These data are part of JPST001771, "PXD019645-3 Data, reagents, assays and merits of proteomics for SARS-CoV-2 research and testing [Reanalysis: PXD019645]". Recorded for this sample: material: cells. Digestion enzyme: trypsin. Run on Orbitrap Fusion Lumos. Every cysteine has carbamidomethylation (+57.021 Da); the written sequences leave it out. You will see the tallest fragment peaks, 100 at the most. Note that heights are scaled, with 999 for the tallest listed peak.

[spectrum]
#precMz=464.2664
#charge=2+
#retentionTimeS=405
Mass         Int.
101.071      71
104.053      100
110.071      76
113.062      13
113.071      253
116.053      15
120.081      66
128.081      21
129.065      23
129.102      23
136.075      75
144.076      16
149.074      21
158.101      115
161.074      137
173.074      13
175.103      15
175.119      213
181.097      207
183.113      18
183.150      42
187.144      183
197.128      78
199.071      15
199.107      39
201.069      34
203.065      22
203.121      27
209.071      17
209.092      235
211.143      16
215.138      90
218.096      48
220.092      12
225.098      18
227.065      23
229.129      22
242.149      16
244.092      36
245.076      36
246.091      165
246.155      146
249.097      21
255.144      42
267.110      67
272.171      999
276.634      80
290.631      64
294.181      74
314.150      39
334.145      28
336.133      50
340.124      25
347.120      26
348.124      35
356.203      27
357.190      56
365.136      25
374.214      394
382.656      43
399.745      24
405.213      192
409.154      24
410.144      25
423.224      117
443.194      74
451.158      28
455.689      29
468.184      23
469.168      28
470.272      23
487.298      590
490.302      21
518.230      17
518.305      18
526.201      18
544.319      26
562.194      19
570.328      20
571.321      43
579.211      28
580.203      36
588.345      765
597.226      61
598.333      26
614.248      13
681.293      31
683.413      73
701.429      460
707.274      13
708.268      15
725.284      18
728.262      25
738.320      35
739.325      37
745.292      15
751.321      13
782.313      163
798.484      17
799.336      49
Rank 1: EPLTLQAR
How sure: very high, 99%
Elemental formula: C40H70N12O13; Calculated monoisotopic mass: 926.5185 Da; Precursor mass error: -0.3 ppm; Share of listed intensity explained: 41%; Backbone bonds with an ion: 7 of 7; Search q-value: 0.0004; Neutral mass: 926.518 Da
Annotation:
101.07: immonium Q
175.12: y1
199.11: a2
209.09: b2-H2O
229.13: y2-NH3
246.16: y2
356.20: y3-H2O
357.19: y3-NH3
374.21: y3
399.75: y7^2
423.22: b4-H2O
470.27: y4-NH3
487.30: y4
571.32: y5-NH3
588.35: y5
683.41: y6-H2O
701.43: y6
798.48: y7